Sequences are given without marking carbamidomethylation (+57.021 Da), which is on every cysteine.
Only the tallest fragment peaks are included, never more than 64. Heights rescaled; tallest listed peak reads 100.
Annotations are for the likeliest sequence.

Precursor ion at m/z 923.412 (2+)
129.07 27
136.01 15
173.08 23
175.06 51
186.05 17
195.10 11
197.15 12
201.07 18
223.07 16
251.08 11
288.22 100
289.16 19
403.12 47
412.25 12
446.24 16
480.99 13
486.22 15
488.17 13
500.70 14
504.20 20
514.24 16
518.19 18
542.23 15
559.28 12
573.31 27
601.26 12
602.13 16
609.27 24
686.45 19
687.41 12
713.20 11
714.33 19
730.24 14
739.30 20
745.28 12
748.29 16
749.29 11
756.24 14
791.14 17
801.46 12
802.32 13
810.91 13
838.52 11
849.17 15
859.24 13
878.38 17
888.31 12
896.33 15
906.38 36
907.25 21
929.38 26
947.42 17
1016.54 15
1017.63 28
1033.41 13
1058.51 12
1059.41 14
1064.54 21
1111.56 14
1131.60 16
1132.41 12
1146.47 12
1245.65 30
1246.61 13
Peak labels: y(1) at 175.06; y(2) at 288.22; y(3) at 403.12; y(5) at 573.31; y(6) at 686.45; y(7) at 801.46; y(8) at 929.38; y(9) at 1016.54; y(10) at 1131.60; b(2) at 201.07; b(5) at 602.13; b(5)-H3PO4 at 504.20; b(9)-H3PO4 at 947.42; a(2) at 173.08; a(7) at 802.32; y(10) iso1 at 1132.41
Plausible peptides: {"SLSS(+79.97)M(+15.99)LDSQDLGLDIR": "50%", "SLS(+79.97)SM(+15.99)LDSQDLGLDIR": "40%", "S(+79.97)LSSM(+15.99)LDSQDLGLDIR": "5%"}
Observed mass: 1844.809 Da

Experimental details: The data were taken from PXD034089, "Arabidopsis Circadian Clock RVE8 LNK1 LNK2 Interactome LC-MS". This one is from Arabidopsis thaliana. The sample: material: seedlings; medium: half-strength Murashige and Skoog agar with 1% sucrose; setting: 12 h light:12 h dark, 22 °C. The instrument in this experiment was Orbitrap Fusion Lumos. Low-resolution MS/MS; allow 0.5 m/z on fragment masses.